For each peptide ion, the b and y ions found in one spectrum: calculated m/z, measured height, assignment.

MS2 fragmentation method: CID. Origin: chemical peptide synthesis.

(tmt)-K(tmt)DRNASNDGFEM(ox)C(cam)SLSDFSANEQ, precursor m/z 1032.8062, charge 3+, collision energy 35
351.7312|6.0% <b2++>
390.1619|2.0% <y3>
429.7817|1.0% <b3++>
461.1991|1.0% <y4>
522.3217|2.0% <b5++>
548.2311|4.0% <y5>
565.8378|3.0% <b6++>
587.4281|7.0% <b1>
622.8592|6.0% <b7++>
680.3727|100.0% <b8++>
695.2995|6.0% <y6>
702.4550|9.0% <b2>
708.8834|2.0% <b9++>
782.4176|10.0% <b10++>
810.3264|3.0% <y7>
846.9389|18.0% <b11++>
858.5562|4.0% <b3>
897.3585|14.0% <y8>
920.4566|14.0% <b12++>
972.5991|6.0% <b4>
1000.4719|29.0% <b13++>
1010.4425|8.0% <y9>
1043.6362|5.0% <b5>
1097.4746|4.0% <y10>
1100.5300|26.0% <b15++>
1130.6682|3.0% <b6>
1144.0460|8.0% <b16++>
1197.9817|2.0% <y21++>
1201.5594|51.0% <b17++>
1244.7112|2.0% <b7>
1255.4951|16.0% <y22++>
1257.5052|3.0% <y11>
1275.0936|29.0% <b18++>
1318.6097|11.0% <b19++>
1354.1283|43.0% <b20++>
1359.7380|13.0% <b8>
1404.5406|3.0% <y12>
1411.1498|6.0% <b21++>
1416.7595|1.0% <b9>
1475.6710|16.0% <b22++>
1563.8280|2.0% <b10>
1692.8706|1.0% <b11>
1737.6731|7.0% <y15>

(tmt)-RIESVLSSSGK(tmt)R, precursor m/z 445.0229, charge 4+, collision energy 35
175.1190|21.5% <y1>
193.6393|4.6% <b1++>
250.1813|3.1% <b2++>
266.6920|1.5% <y2++>
295.2028|3.1% <y3++>
314.7026|23.1% <b3++>
321.8643|4.6% <y7+++>
338.7188|3.1% <y4++>
358.2186|12.3% <b4++>
382.2348|12.3% <y5++>
383.8978|4.6% <y9+++>
386.2713|6.2% <b1>
407.7528|26.1% <b5++>
425.7508|100.0% <y6++>
426.9120|29.2% <y10+++>
464.2949|27.7% <b6++>
482.2929|44.6% <y7++>
499.3554|13.8% <b2>
507.8109|13.8% <b7++>
531.8271|24.6% <y8++>
532.3768|9.2% <y2>
534.9908|76.9% <b11+++>
551.3269|24.6% <b8++>
575.3431|49.2% <y9++>
589.3983|20.0% <y3>
594.8429|6.2% <b9++>
623.3536|3.1% <b10++>
628.3979|3.1% <b3>
639.8644|7.7% <y10++>
676.4304|1.5% <y4>
696.4064|4.6% <y11++>
715.4300|4.6% <b4>
814.4984|1.5% <b5>

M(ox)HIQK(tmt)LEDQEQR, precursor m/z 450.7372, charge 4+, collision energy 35
175.1190|6.0% <y1>
216.6137|1.0% <y3++>
263.6258|3.0% <b4++>
280.6430|4.0% <y4++>
285.1016|2.0% <b2>
295.1722|4.0% <b5+++>
303.1775|15.0% <y2>
332.8669|15.0% <b6+++>
338.1565|12.0% <y5++>
375.8811|51.0% <b7+++>
398.1856|2.0% <b3>
402.6778|8.0% <y6++>
414.2234|25.0% <b8+++>
425.5682|3.0% <y8+++>
432.2201|32.0% <y3>
442.2547|100.0% <b5++>
456.9096|2.0% <b9+++>
459.2198|6.0% <y7++>
468.2545|2.0% <y9+++>
498.7967|35.0% <b6++>
499.9238|30.0% <b10+++>
505.9491|4.0% <y10+++>
526.2442|3.0% <b4>
542.6100|7.0% <b11+++>
560.2787|8.0% <y4>
563.3181|38.0% <b7++>
620.8315|16.0% <b8++>
637.8488|1.0% <y8++>
675.3057|10.0% <y5>
684.8608|2.0% <b9++>
804.3483|3.0% <y6>

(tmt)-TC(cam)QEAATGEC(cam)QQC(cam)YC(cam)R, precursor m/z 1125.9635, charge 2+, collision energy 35
331.2179|6.0% <b1>
335.1496|2.0% <y2>
491.2485|15.0% <b2>
498.2129|8.0% <y3>
619.3071|32.0% <b3>
658.2436|18.0% <y4>
748.3497|100.0% <b4>
752.2923|1.0% <y12++>
786.3022|15.0% <y5>
819.3868|83.0% <b5>
880.8429|1.0% <y14++>
890.4240|78.0% <b6>
914.3607|16.0% <y6>
960.8582|1.0% <y15++>
991.4716|46.0% <b7>
1048.4930|15.0% <b8>
1074.3914|77.0% <y7>
1177.5356|59.0% <b9>
1203.4340|13.0% <y8>
1260.4554|83.0% <y9>
1337.5663|16.0% <b10>
1361.5032|90.0% <y10>
1432.5403|73.0% <y11>
1465.6249|21.0% <b11>
1503.5774|95.0% <y12>
1593.6835|21.0% <b12>
1632.6200|26.0% <y13>
1753.7141|7.0% <b13>
1760.6785|9.0% <y14>
1916.7775|5.0% <b14>
1920.7091|15.0% <y15>

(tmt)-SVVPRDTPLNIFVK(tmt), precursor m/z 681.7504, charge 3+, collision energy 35
317.2022|9.3% <b1>
376.2757|51.2% <y1>
384.7501|7.0% <b5++>
416.2707|18.6% <b2>
442.2636|72.1% <b6++>
475.3441|46.5% <y2>
492.7874|7.0% <b7++>
515.3391|53.5% <b3>
530.3419|4.7% <y7++>
597.8558|14.0% <b9++>
622.4125|100.0% <y3>
638.3792|7.0% <y9++>
654.8773|69.8% <b10++>
711.4193|51.2% <b11++>
735.4966|27.9% <y4>
764.9561|32.6% <y11++>
784.9536|69.8% <b12++>
814.4903|23.3% <y12++>
834.4877|41.9% <b13++>
849.5396|25.6% <y5>
864.0245|37.2% <y13++>
883.5199|11.6% <b6>
962.6236|4.7% <y6>
984.5676|4.7% <b7>
1059.6764|18.6% <y7>
1160.7241|20.9% <y8>
1194.7043|4.7% <b9>
1275.7510|4.7% <y9>
1308.7473|4.7% <b10>
1421.8314|2.3% <b11>
1568.8998|2.3% <b12>

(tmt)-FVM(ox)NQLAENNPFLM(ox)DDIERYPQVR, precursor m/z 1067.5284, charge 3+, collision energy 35
409.7352|33.3% <y6++>
530.7985|66.7% <y8++>
588.3120|100.0% <y9++>
1011.9887|16.7% <y16++>
1049.5651|33.3% <b7>

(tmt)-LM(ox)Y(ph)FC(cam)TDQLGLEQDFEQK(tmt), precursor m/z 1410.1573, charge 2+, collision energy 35
490.2897|4.0% <b2>
504.3343|14.0% <y2>
633.3769|10.0% <y3>
661.8431|1.0% <y9++>
733.3193|4.0% <b3>
780.4453|68.0% <y4>
782.4144|4.0% <y11++>
839.9279|3.0% <y12++>
880.3878|9.0% <b4>
890.4517|2.0% <y13++>
895.4723|28.0% <y5>
970.4671|3.0% <y14++>
1023.5308|35.0% <y6>
1040.4183|9.0% <b5>
1044.0013|7.0% <y15++>
1141.4661|12.0% <b6>
1152.5735|40.0% <y7>
1165.5161|8.0% <y16++>
1256.4930|100.0% <b7>
1265.6575|18.0% <y8>
1322.6790|85.0% <y9>
1384.5516|25.0% <b8>
1435.7631|24.0% <y10>
1497.6356|32.0% <b9>
1554.6571|13.0% <b10>
1563.8217|59.0% <y11>
1667.7412|19.0% <b11>
1678.8485|11.0% <y12>
1779.8962|16.0% <y13>
1796.7838|23.0% <b12>
1924.8424|10.0% <b13>
1939.9269|10.0% <y14>

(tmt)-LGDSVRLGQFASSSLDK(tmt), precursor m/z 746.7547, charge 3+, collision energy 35
343.2543|5.0% <b1>
376.2757|44.0% <y1>
400.2757|3.0% <b2>
429.2558|5.0% <b6++>
433.2451|1.0% <y6++>
485.7978|2.0% <b7++>
491.3027|9.0% <y2>
514.3085|3.0% <b8++>
515.3027|52.0% <b3>
578.3378|3.0% <b9++>
602.3347|3.0% <b4>
604.3867|7.0% <y3>
634.8378|1.0% <y10++>
651.8720|5.0% <b10++>
687.3906|10.0% <b11++>
691.4188|8.0% <y4>
701.4031|4.0% <b5>
730.9066|6.0% <b12++>
769.4304|1.0% <y12++>
774.4226|6.0% <b13++>
778.4508|7.0% <y5>
817.9386|7.0% <b14++>
818.9647|4.0% <y13++>
857.5042|1.0% <b6>
862.4807|85.0% <y14++>
865.4828|13.0% <y6>
874.4807|6.0% <b15++>
919.9941|4.0% <y15++>
931.9941|100.0% <b16++>
936.5200|8.0% <y7>
948.5048|22.0% <y16++>
1027.6097|2.0% <b8>
1083.5884|3.0% <y8>
1268.6685|2.0% <y10>
1381.7524|2.0% <y11>

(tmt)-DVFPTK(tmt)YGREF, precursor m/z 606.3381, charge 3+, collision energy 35
295.1288|3.0% <y2>
345.1971|32.0% <b1>
444.2656|29.0% <b2>
451.2299|5.0% <y3>
508.2514|81.0% <y4>
514.7900|34.0% <y6++>
565.3138|17.0% <y7++>
573.8498|92.0% <b6++>
591.3340|71.0% <b3>
613.8402|32.0% <y8++>
655.3815|32.0% <b7++>
671.3148|12.0% <y5>
683.8922|21.0% <b8++>
687.3744|38.0% <y9++>
688.3867|3.0% <b4>
736.9086|100.0% <y10++>
761.9427|2.0% <b9++>
789.4344|4.0% <b5>
826.4641|15.0% <b10++>
1028.5726|2.0% <y6>
1226.6731|7.0% <y8>

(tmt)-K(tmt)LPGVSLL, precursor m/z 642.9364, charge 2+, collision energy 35
427.7968|15.0% <b4++>
477.3311|37.0% <b5++>
520.8470|100.0% <b6++>
577.3891|59.0% <b7++>
585.3607|15.0% <y6>
587.4281|17.0% <b1>
698.4447|4.0% <y7>
700.5121|19.0% <b2>
854.5864|2.0% <b4>
953.6548|5.0% <b5>
1040.6869|3.0% <b6>

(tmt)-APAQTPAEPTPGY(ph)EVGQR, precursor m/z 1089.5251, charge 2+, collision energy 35
360.1990|5.0% <y3>
398.2601|6.0% <b2>
459.2674|8.0% <y4>
469.2972|12.0% <b3>
588.3100|4.0% <y5>
592.2608|1.0% <y10++>
597.3558|35.0% <b4>
656.7821|1.0% <y11++>
698.4034|63.0% <b5>
740.8270|3.0% <y13++>
795.4562|4.0% <b6>
831.3397|2.0% <y6>
866.4933|25.0% <b7>
888.3611|9.0% <y7>
890.8987|8.0% <y16++>
939.4251|34.0% <y17++>
985.4139|53.0% <y8>
995.5359|100.0% <b8>
1183.5143|91.0% <y10>
1193.6364|30.0% <b10>
1290.6891|1.0% <b11>
1312.5569|3.0% <y11>
1347.7106|2.0% <b12>
1383.5940|27.0% <y12>
1480.6469|67.0% <y13>
1581.6945|8.0% <y14>
1590.7402|2.0% <b13>
1719.7828|2.0% <b14>
1780.7902|11.0% <y16>
1818.8513|4.0% <b15>
1877.8429|20.0% <y17>

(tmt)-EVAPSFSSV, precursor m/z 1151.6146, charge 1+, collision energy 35
359.2128|20.0% <b1>
458.2812|46.0% <b2>
529.3184|100.0% <b3>
623.3035|23.0% <y6>
626.3711|5.0% <b4>
694.3406|12.0% <y7>
713.4031|19.0% <b5>
793.4091|3.0% <y8>
860.4716|40.0% <b6>
947.5035|41.0% <b7>
1034.5356|28.0% <b8>

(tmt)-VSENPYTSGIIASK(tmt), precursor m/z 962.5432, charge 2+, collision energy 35
329.2386|18.0% <b1>
376.2757|45.0% <y1>
416.2707|14.0% <b2>
463.3078|32.0% <y2>
534.3448|36.0% <y3>
545.3132|49.0% <b3>
633.3688|2.0% <y10++>
647.4290|33.0% <y4>
659.3562|69.0% <b4>
690.3903|3.0% <y11++>
754.9116|2.0% <y12++>
756.4089|8.0% <b5>
760.5130|10.0% <y5>
798.4276|6.0% <y13++>
817.5345|30.0% <y6>
904.5665|37.0% <y7>
919.4723|29.0% <b6>
1005.6142|25.0% <y8>
1020.5200|14.0% <b7>
1107.5520|9.0% <b8>
1164.5735|14.0% <b9>
1168.6775|7.0% <y9>
1265.7302|100.0% <y10>
1277.6575|26.0% <b10>
1379.7732|31.0% <y11>
1390.7416|18.0% <b11>
1461.7787|16.0% <b12>
1508.8158|6.0% <y12>
1548.8107|22.0% <b13>
1595.8478|29.0% <y13>